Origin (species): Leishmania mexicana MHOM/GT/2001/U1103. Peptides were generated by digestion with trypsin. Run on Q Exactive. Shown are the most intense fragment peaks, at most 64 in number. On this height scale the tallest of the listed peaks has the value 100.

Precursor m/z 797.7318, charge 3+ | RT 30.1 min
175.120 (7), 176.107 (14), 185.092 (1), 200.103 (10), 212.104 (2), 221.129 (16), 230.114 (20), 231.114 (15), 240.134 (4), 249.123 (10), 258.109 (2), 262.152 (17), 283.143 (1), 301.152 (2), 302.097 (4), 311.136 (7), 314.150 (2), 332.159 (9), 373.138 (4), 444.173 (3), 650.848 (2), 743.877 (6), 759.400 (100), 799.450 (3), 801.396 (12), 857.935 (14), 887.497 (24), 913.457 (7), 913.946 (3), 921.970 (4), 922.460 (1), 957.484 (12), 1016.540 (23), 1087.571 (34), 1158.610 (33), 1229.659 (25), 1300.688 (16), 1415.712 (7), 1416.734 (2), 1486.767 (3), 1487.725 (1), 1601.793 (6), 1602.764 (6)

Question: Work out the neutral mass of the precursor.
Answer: Result 2390.174 Da; calc: (m/z − 1.00728) × 3.

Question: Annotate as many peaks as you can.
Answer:
mz,ion
175.120,y1 +R
262.152,y2 +S
759.400,y7
887.497,y8 +K
1016.540,y9 +E
1087.571,y10 +A
1158.610,y11 +A
1229.659,y12 +A
1300.688,y13 +A
650.848,y13++
1415.712,y14 +D
1486.767,y15 +A
743.877,y15++
1601.793,y16 +D
801.396,y16++
857.935,y17++ +L
921.970,y18++ +Q
957.484,y19++ +A
249.123,b2 +FT
913.457,y18-NH3++
231.114,b2-H2O
332.159,b3-H2O
221.129,a2
200.103,QA internal
212.104,TQ-H2O internal
230.114,TQ internal
258.109,ADA internal
283.143,TQA-H2O internal
301.152,TQA internal
302.097,DAD internal
373.138,DADA internal

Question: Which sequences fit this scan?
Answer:
- FTTQAQLDADAAAAEKPATVESR [confident, 99%]

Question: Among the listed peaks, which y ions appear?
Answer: y1, y2, y7, y8, y9, y10, y11, y12, y13, y14, y15, y16, y17, y18 and y19.

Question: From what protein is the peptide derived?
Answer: Uncharacterized protein (LMXM_36_5100, E9ATU4), residues 717 to 739.